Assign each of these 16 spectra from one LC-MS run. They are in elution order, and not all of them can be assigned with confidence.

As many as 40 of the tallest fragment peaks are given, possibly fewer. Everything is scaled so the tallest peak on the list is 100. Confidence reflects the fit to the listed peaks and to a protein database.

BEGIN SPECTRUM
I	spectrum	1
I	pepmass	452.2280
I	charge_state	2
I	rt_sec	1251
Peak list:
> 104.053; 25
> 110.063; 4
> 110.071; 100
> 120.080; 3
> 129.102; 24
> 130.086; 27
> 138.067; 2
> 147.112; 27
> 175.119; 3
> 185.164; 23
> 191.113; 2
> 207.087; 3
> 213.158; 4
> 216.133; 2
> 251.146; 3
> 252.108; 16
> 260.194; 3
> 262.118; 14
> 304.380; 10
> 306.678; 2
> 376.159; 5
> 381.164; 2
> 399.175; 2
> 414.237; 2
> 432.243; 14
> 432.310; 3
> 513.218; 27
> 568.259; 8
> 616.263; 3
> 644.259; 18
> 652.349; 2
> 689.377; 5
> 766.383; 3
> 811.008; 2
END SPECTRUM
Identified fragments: {"147.112": "y1", "260.194": "y2", "652.349": "y5", "766.383": "y6", "252.108": "b2", "399.175": "b3", "513.218": "b4", "644.259": "b5", "129.102": "y1-H2O", "130.086": "y1-NH3", "381.164": "b3-H2O", "616.263": "a5", "262.118": "int(NF)", "376.159": "int(NFN)", "104.053": "Imm-M", "110.071": "Imm-H", "120.080": "Imm-F"}
Potential peptides:
1. HNFNMLK	secure
Modified residues: none
Precursor error: -2.0 ppm
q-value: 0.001

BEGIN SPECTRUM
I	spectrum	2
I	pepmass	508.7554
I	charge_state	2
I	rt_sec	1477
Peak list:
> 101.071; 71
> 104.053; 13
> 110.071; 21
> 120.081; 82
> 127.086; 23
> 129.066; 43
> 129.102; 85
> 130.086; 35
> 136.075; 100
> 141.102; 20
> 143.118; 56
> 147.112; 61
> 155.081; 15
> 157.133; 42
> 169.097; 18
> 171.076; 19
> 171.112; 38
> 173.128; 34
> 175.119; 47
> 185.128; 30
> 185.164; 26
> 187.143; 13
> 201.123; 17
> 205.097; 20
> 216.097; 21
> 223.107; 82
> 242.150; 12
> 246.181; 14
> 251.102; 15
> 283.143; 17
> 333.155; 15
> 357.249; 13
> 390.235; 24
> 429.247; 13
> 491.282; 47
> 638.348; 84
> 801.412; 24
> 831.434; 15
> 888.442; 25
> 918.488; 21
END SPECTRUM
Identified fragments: {"147.112": "y1", "246.181": "y2", "390.235": "y4", "491.282": "y5", "638.348": "y6", "801.412": "y7", "888.442": "y8", "129.066": "b2", "216.097": "b3", "129.102": "y1-H2O", "130.086": "y1-NH3", "101.071": "a2", "223.107": "int(SY-CO)", "251.102": "int(SY)", "120.081": "Imm-F", "136.075": "Imm-Y"}
Potential peptides:
1. GASYFTGSVK	secure
Modified residues: none
Precursor error: -1.2 ppm
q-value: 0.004

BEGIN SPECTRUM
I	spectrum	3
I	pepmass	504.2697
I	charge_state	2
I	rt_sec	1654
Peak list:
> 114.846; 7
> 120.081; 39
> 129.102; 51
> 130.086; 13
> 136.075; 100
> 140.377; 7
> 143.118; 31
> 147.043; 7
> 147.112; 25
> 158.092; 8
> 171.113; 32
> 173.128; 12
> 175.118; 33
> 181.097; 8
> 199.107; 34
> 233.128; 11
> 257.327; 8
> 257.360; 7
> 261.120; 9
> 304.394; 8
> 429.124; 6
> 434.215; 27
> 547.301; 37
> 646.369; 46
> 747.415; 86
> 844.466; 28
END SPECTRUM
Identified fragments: {"175.118": "y1", "434.215": "y3", "547.301": "y4", "646.369": "y5", "747.415": "y6", "844.466": "y7", "261.120": "b2", "158.092": "y1-NH3", "233.128": "a2", "171.113": "int(PT-CO)", "181.097": "int(PT-H2O)", "199.107": "int(PT)", "136.075": "Imm-Y"}
Potential peptides:
1. YPTVIMQR	secure
Modified residues: none
Precursor error: -2.1 ppm
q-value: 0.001

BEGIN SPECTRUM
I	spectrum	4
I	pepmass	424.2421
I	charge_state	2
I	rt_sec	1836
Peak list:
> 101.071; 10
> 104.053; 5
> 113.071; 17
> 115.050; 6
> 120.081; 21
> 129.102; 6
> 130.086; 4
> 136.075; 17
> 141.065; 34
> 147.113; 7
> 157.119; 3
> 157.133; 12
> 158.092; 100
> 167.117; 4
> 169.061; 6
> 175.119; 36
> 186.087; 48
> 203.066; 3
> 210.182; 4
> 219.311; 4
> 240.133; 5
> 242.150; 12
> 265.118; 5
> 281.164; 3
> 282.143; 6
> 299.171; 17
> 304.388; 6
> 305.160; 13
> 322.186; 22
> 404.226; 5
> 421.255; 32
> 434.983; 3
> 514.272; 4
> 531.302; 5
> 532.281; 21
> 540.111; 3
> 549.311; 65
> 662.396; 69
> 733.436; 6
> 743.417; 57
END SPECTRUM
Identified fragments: {"175.119": "y1", "322.186": "y2", "421.255": "y3", "549.311": "y4", "662.396": "y5", "733.436": "y6", "186.087": "b2", "299.171": "b3", "305.160": "y2-NH3", "404.226": "y3-NH3", "531.302": "y4-H2O", "532.281": "y4-NH3", "169.061": "b2-NH3", "281.164": "b3-H2O", "282.143": "b3-NH3", "158.092": "a2", "242.150": "int(LQ)", "101.071": "Imm-Q", "120.081": "Imm-F"}
Potential peptides:
1. NALQVFR	secure
Modified residues: none
Precursor error: -1.8 ppm
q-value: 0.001

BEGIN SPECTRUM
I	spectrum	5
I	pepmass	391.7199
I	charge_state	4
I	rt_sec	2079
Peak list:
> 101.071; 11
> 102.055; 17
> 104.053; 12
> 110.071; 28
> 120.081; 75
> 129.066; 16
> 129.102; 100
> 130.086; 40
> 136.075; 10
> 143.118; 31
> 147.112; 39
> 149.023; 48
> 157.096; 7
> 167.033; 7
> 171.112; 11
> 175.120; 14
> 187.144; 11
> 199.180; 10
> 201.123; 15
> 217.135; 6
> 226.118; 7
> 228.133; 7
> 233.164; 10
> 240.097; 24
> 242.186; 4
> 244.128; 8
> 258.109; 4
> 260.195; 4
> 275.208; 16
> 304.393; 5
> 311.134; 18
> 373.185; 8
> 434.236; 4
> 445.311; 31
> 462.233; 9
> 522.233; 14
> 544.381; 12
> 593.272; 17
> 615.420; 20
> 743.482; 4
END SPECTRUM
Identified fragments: {"147.112": "y1", "275.208": "y2", "445.311": "y4", "544.381": "y5", "615.420": "y6", "743.482": "y7", "244.128": "b2", "522.233": "b4", "593.272": "b5", "129.102": "y1-H2O", "130.086": "y1-NH3", "226.118": "b2-H2O", "373.185": "b3-H2O", "143.118": "int(AV-CO)", "157.096": "int(VG)", "171.112": "int(AV)", "228.133": "int(AVG)", "240.097": "int(EQ-H2O)", "242.186": "int(LK)", "258.109": "int(EQ)", "101.071": "Imm-Q", "102.055": "Imm-E", "104.053": "Imm-M", "120.081": "Imm-F"}
Potential peptides:
1. DKFMAVEQAVGLKK	secure
Modified residues: none
Precursor error: +0.9 ppm
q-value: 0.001

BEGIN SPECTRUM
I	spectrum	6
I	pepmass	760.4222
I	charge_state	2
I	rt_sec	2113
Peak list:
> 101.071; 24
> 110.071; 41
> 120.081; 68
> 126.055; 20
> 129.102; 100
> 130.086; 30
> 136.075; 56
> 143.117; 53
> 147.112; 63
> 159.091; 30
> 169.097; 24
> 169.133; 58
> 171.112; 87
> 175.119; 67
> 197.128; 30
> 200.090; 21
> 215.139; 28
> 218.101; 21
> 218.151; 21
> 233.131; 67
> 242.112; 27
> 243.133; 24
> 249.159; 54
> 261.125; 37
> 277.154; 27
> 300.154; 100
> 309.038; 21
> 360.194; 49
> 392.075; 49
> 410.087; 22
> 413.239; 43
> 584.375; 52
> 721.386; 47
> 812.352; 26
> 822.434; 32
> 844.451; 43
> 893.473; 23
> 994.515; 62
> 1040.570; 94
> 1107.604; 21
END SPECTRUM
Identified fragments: {"147.112": "y1", "218.151": "y2", "721.386": "y7", "822.434": "y8", "893.473": "y9", "994.515": "y10", "1107.604": "y11", "171.112": "b2", "300.154": "b3", "413.239": "b4", "129.102": "y1-H2O", "130.086": "y1-NH3", "143.117": "a2", "136.075": "Imm-Y"}
Potential peptides:
1. AVELITATPAYATAK	secure
Modified residues: none
Precursor error: +0.3 ppm
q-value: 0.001

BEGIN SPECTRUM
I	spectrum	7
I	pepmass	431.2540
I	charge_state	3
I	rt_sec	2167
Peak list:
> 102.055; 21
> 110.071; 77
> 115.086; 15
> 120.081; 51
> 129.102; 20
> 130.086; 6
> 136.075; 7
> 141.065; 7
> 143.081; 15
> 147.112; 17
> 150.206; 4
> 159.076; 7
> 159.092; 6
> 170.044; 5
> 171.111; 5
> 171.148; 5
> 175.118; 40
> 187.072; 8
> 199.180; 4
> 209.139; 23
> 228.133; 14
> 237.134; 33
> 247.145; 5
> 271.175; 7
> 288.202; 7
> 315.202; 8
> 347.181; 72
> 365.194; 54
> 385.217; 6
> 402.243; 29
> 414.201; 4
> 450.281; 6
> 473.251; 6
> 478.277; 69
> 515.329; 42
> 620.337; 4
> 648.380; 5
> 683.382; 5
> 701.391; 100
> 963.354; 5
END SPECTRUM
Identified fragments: {"175.118": "y1", "288.202": "y2", "402.243": "y3", "515.329": "y4", "701.391": "y6", "237.134": "b2", "365.194": "b3", "478.277": "b4", "648.380": "b6", "271.175": "y2-NH3", "385.217": "y3-NH3", "683.382": "y6-H2O", "347.181": "b3-H2O", "209.139": "a2", "450.281": "a4", "159.076": "int(GE-CO)", "171.111": "int(IG)", "187.072": "int(GE)", "228.133": "int(VQ)", "414.201": "int(GEIN)", "102.055": "Imm-E", "110.071": "Imm-H"}
Potential peptides:
1. HVQLIGEINLR	uncertain
2. HVQIIGEINLR	uncertain
Leucine and isoleucine cannot be told apart here.

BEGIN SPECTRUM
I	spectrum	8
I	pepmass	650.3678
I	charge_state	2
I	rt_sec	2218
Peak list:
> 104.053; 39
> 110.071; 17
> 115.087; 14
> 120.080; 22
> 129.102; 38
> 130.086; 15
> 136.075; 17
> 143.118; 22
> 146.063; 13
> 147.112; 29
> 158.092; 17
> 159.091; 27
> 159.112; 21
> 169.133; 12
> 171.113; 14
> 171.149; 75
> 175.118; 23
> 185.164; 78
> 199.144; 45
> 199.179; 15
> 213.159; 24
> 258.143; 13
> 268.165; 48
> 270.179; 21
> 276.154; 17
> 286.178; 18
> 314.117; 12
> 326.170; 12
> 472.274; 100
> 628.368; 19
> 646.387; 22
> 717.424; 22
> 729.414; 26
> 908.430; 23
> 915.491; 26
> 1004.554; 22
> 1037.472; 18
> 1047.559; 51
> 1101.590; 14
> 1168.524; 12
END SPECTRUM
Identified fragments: {"147.112": "y1", "276.154": "y2", "472.274": "y4", "628.368": "y6", "729.414": "y7", "915.491": "y8", "1101.590": "y10", "199.144": "b2", "286.178": "b3", "129.102": "y1-H2O", "130.086": "y1-NH3", "258.143": "y2-H2O", "268.165": "b3-H2O", "171.149": "a2", "326.170": "int(PVE)", "159.091": "Imm-W"}
Potential peptides:
1. VVSVWTGVPVEK	secure
Modified residues: none
Precursor error: -1.8 ppm
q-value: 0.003

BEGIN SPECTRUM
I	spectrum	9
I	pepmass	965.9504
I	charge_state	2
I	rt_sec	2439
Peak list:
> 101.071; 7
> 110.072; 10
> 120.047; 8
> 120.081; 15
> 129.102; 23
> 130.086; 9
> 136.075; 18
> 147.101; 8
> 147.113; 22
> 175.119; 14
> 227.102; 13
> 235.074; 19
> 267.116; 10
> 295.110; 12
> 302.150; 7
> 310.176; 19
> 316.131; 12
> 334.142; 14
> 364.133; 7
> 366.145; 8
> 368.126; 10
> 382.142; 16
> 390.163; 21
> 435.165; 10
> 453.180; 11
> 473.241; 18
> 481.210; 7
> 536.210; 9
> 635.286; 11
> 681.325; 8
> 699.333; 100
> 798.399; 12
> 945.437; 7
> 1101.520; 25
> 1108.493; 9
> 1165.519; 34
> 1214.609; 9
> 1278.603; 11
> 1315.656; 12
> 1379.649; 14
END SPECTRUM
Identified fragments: {"147.113": "y1", "310.176": "y2", "473.241": "y3", "699.333": "y5", "798.399": "y6", "945.437": "y7", "1108.493": "y8", "1165.519": "y9", "1278.603": "y10", "1379.649": "y11", "334.142": "b3", "481.210": "b4", "129.102": "y1-H2O", "130.086": "y1-NH3", "681.325": "y5-H2O", "1101.520": "y9-CH4SO", "1214.609": "y10-CH4SO", "1315.656": "y11-CH4SO", "316.131": "b3-H2O", "635.286": "b6-H2O", "227.102": "int(PE)", "235.074": "int(SM(ox))", "267.116": "int(M(ox)F-CO)", "295.110": "int(M(ox)F)", "364.133": "int(SM(ox)F-H2O)", "366.145": "int(M(ox)FA)", "368.126": "int(GYM(ox))", "382.142": "int(SM(ox)F)", "390.163": "int(PEY)", "453.180": "int(SM(ox)FA)", "120.081": "Imm-F", "136.075": "Imm-Y"}
Potential peptides:
1. VSM(ox)FATIGYM(ox)VPEYYK	secure
Modified residues: oxidation on M3 and oxidation on M10
Precursor error: -1.6 ppm
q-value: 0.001

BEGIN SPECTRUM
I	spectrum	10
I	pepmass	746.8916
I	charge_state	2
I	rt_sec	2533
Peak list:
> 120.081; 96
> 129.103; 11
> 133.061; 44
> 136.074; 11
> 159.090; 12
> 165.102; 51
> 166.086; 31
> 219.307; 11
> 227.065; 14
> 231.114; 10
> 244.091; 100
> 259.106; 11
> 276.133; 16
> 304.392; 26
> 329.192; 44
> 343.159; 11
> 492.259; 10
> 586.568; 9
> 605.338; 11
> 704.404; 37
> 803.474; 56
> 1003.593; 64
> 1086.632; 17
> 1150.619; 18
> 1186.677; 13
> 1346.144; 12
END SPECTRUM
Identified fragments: {"329.192": "y3", "492.259": "y4", "605.338": "y5", "704.404": "y6", "803.474": "y7", "1003.593": "y9", "1150.619": "y10", "244.091": "b2", "343.159": "b3", "1086.632": "y10-CH4SO", "227.065": "b2-NH3", "136.074": "Imm-Y"}
Potential peptides:
1. DQVM(ox)SLVVLYGPR	secure
Modified residues: oxidation on M4
Precursor error: -4.6 ppm
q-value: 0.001

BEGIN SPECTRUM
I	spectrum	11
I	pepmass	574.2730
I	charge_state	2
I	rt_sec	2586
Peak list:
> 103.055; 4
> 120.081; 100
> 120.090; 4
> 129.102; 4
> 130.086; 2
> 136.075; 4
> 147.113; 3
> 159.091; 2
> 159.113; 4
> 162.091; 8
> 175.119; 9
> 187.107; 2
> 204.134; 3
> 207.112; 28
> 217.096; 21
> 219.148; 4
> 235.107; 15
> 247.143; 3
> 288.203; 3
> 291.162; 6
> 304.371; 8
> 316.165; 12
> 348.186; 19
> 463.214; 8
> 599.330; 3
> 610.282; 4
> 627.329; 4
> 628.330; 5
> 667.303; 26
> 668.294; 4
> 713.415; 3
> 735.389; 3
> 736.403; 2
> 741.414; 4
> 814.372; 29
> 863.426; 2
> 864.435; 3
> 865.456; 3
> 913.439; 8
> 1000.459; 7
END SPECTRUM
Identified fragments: {"147.113": "y1", "204.134": "y2", "291.162": "y3", "348.186": "y4", "463.214": "y5", "610.282": "y6", "667.303": "y7", "814.372": "y8", "913.439": "y9", "235.107": "b2", "129.102": "y1-H2O", "130.086": "y1-NH3", "187.107": "y2-NH3", "217.096": "b2-H2O", "316.165": "b3-H2O", "207.112": "a2", "219.148": "int(VF-CO)", "247.143": "int(VF)", "120.081": "Imm-F"}
Potential peptides:
1. FSVFGFDGSGK	secure
Modified residues: none
Precursor error: -2.7 ppm
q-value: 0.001

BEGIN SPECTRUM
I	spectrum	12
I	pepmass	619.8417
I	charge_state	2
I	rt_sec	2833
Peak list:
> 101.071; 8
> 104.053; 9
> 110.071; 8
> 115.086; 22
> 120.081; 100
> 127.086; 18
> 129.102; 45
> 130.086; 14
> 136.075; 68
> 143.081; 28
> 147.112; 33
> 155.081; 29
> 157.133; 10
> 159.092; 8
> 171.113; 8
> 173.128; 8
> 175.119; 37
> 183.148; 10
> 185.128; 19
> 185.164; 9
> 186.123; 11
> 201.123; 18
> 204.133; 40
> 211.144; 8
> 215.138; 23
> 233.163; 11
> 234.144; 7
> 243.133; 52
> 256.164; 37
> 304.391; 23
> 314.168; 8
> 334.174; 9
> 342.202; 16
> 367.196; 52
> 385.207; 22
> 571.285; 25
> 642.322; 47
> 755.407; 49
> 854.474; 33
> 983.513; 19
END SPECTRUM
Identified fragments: {"147.112": "y1", "204.133": "y2", "367.196": "y3", "571.285": "y5", "642.322": "y6", "755.407": "y7", "854.474": "y8", "983.513": "y9", "143.081": "b2", "256.164": "b3", "385.207": "b4", "129.102": "y1-H2O", "130.086": "y1-NH3", "186.123": "y2-H2O", "115.086": "a2", "157.133": "int(AL-CO)", "185.128": "int(AL)", "215.138": "int(LE-CO)", "243.133": "int(LE)", "314.168": "int(ALE)", "342.202": "int(LEV)", "120.081": "Imm-F", "136.075": "Imm-Y"}
Potential peptides:
1. AALEVLAGFYGK	secure
Modified residues: none
Precursor error: -1.5 ppm
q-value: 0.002

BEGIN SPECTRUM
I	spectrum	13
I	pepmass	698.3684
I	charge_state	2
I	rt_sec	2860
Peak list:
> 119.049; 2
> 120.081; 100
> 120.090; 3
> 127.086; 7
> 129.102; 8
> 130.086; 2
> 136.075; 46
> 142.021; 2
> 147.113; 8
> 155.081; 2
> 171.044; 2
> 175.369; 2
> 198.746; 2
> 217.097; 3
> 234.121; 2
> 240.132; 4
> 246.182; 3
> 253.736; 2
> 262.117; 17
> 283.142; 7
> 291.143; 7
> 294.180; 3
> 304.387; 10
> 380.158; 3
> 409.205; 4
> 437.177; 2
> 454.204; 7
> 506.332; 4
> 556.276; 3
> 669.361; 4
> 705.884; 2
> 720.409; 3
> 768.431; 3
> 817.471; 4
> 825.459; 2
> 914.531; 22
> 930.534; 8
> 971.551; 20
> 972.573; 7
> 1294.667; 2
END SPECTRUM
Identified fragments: {"147.113": "y1", "246.182": "y2", "506.332": "y4", "817.471": "y7", "914.531": "y8", "971.551": "y9", "262.117": "b3", "129.102": "y1-H2O", "130.086": "y1-NH3", "234.121": "a3", "127.086": "int(GP-CO)", "155.081": "int(GP)", "294.180": "int(PPV)", "409.205": "int(PPVD)", "556.276": "int(PPVDF)", "669.361": "int(PPVDFI)", "120.081": "Imm-F", "136.075": "Imm-Y"}
Potential peptides:
1. GGFYGPPVDFIVK	secure
Modified residues: none
Precursor error: -0.9 ppm
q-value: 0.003

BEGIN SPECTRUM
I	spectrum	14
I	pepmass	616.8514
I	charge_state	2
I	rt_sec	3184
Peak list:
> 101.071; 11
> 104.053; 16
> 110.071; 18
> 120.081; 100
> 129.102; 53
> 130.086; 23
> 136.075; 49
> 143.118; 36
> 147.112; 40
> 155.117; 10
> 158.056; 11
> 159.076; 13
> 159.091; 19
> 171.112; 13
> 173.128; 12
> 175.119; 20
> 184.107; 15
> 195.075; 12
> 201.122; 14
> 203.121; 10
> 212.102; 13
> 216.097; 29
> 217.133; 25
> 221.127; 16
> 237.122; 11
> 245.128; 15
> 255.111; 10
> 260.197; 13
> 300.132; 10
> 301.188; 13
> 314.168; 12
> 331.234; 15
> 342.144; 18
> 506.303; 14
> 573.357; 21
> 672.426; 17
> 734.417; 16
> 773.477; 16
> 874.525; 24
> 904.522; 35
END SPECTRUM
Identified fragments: {"175.119": "y1", "506.303": "y4", "734.417": "y6", "904.522": "y8", "159.076": "b2", "216.097": "b3", "120.081": "Imm-F"}
Potential peptides:
1. TGGIGIIDLAFR	secure
Modified residues: none
Precursor error: -3.4 ppm
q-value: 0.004

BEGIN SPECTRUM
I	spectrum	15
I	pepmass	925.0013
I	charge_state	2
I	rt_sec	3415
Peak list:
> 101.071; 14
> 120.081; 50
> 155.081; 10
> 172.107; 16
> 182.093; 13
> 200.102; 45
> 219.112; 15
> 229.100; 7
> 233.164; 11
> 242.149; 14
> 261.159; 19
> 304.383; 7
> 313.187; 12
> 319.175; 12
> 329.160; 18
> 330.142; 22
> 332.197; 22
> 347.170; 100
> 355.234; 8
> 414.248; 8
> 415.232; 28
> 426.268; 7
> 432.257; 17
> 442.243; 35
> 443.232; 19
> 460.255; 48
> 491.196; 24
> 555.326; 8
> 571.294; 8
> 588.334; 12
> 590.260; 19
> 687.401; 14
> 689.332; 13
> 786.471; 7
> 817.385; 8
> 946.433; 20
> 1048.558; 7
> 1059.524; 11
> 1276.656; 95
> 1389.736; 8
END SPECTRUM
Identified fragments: {"588.334": "y5", "687.401": "y6", "786.471": "y7", "1048.558": "y9", "1276.656": "y11", "200.102": "b2", "347.170": "b3", "460.255": "b4", "182.093": "b2-H2O", "329.160": "b3-H2O", "330.142": "b3-NH3", "442.243": "b4-H2O", "443.232": "b4-NH3", "555.326": "b5-H2O", "101.071": "a1", "172.107": "a2", "319.175": "a3", "432.257": "a4", "219.112": "int(AF)", "229.100": "int(PM)", "233.164": "int(FL-CO)", "261.159": "int(FL)", "332.197": "int(AFL)", "491.196": "int(PMFD)", "590.260": "int(PMFDV)", "689.332": "int(PMFDVV)", "120.081": "Imm-F"}
Potential peptides:
1. QAFLIPMFDVVQELAK	secure
Modified residues: none
Precursor error: +1.4 ppm
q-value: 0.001

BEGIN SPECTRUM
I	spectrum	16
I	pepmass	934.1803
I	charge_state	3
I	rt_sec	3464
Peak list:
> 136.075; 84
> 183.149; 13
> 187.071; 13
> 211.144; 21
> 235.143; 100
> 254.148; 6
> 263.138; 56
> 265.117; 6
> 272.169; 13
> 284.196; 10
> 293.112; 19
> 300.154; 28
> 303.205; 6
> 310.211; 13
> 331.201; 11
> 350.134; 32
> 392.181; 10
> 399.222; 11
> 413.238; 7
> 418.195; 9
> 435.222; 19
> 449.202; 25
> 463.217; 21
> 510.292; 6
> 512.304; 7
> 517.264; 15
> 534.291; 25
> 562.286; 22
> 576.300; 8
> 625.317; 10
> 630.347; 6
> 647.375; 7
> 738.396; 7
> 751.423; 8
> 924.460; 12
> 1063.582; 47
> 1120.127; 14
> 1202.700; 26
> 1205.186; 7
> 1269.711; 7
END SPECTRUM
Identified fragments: {"272.169": "y2", "1202.700": "y10", "751.423": "y13^2+", "1063.582": "y19^2+", "1120.127": "y20^2+", "1205.186": "y22^2+", "1269.711": "y23^2+", "263.138": "b2", "392.181": "b3", "449.202": "b4", "562.286": "b5", "235.143": "a2", "534.291": "a5", "183.149": "int(LP-CO)", "187.071": "int(EG)", "211.144": "int(LP)", "265.117": "int(YE-CO)", "284.196": "int(GIL)", "293.112": "int(YE)", "300.154": "int(EGI)", "310.211": "int(PLV)", "350.134": "int(YEG)", "413.238": "int(EGIL)", "463.217": "int(YEGI)", "510.292": "int(PLVAE)", "625.317": "int(PLVAED)", "136.075": "Imm-Y"}
Potential peptides:
1. VYEGILPLVAEDIADQIIFATTRPR	probable
Modified residues: none
Precursor error: +0.7 ppm
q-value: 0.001

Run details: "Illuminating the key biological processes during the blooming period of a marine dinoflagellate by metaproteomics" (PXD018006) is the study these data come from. Biological source: Prorocentrum donghaiense. Recorded for this sample: material: cells (field phytoplankton); setting: coastal sea, dinoflagellate bloom area; extract: tryptic peptides, high-pH reversed-phase fraction. The proteins had been digested by trypsin. MS2 spectra: HCD, acquired on Q Exactive HF.